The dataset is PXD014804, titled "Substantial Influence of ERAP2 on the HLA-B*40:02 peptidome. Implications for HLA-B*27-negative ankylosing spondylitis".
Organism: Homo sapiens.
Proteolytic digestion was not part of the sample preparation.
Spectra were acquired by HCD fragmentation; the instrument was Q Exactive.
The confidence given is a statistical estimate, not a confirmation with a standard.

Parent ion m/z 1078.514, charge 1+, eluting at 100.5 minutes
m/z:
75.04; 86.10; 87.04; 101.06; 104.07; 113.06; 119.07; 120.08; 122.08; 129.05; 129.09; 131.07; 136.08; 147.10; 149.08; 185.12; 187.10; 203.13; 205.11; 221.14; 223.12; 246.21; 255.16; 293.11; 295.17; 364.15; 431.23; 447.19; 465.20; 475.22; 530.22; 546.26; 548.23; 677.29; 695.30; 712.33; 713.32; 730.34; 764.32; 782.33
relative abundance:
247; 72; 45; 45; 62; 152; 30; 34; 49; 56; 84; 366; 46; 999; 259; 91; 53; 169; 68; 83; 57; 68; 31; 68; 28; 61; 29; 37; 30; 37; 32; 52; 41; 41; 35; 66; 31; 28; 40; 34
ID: YEATTFSIF (strong, 90%)
Theoretical neutral mass: 1077.5019 Da
Matched intensity: 13%
Backbone bonds with an ion: 4 of 8
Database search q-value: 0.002
From protein: Translocon-associated protein subunit gamma (SSR3, Q9UNL2)
Location: 131-139
Precursor neutral mass: 1077.507 Da
Residues the ladder does not order: Y1-E2, T5-F6, S7-F9
Fragment assignments:
86.10 immonium L/I
120.08 immonium F
136.08 immonium Y
293.11 b2
364.15 b3
447.19 b4-H2O
465.20 b4
548.23 b5-H2O
695.30 b6-H2O
713.32 b6
782.33 b7-H2O